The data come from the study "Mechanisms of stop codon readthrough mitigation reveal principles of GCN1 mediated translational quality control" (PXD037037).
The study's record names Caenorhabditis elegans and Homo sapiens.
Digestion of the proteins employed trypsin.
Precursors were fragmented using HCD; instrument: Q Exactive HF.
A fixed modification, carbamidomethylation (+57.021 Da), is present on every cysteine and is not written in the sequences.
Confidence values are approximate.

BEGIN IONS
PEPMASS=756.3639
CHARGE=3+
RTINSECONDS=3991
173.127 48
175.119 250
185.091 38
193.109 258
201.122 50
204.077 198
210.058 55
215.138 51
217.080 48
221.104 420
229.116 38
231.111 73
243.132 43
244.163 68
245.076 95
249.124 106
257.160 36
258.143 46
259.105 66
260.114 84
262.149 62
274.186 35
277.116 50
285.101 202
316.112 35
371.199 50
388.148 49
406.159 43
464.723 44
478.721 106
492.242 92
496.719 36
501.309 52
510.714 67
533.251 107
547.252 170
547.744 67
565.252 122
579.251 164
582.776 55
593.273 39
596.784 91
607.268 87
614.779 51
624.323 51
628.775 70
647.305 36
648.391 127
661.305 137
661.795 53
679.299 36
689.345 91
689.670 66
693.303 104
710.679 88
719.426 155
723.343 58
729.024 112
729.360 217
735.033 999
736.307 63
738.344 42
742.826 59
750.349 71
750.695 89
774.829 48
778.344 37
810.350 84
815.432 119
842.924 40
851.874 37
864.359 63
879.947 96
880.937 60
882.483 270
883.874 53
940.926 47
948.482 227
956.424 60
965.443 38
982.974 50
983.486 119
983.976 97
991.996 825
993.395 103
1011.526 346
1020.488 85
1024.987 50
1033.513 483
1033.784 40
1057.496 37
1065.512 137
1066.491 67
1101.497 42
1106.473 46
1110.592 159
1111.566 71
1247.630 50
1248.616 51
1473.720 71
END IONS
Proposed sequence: HM[Oxidation]SHERPEHVEYAFLNVR
Confidence in the match: confident, 99%
Chemical formula: C99H147N31O29S
Precursor error: -0.1 ppm
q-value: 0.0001
Source protein: Cytochrome c oxidase subunit 6A, mitochondrial (cox-6A, Q20779)
Position in protein: 77-94
Species: Caenorhabditis elegans
Residues the ladder does not order: P7-E8, L15-N16
Peak annotations: 175.119 y_1 | 221.104 b_2-CH4SO | 257.160 y_2-NH3 | 274.186 y_2 | 285.101 b_2 | 371.199 y_3-NH3 | 501.309 y_4 | 510.714 b_8^2 | 579.251 b_9^2 | 624.323 y_10^2 | 628.775 b_10^2 | 648.391 y_5 | 693.303 b_11^2 | 710.679 y_17^3 | 719.426 y_6 | 735.033 prec-CH4SO^3 | 750.349 prec-H2O^3 | 750.695 prec-NH3^3 | 774.829 b_12^2 | 810.350 b_13^2 | 815.432 y_13^2 | 879.947 y_14^2 | 882.483 y_7 | 883.874 b_14^2 | 948.482 y_15^2 | 982.974 y_16-H2O^2 | 983.486 y_16-NH3^2 | 991.996 y_16^2 | 1011.526 y_8 | 1033.513 y_17-CH4SO^2 | 1065.512 y_17^2 | 1110.592 y_9 | 1247.630 y_10 | 1473.720 y_12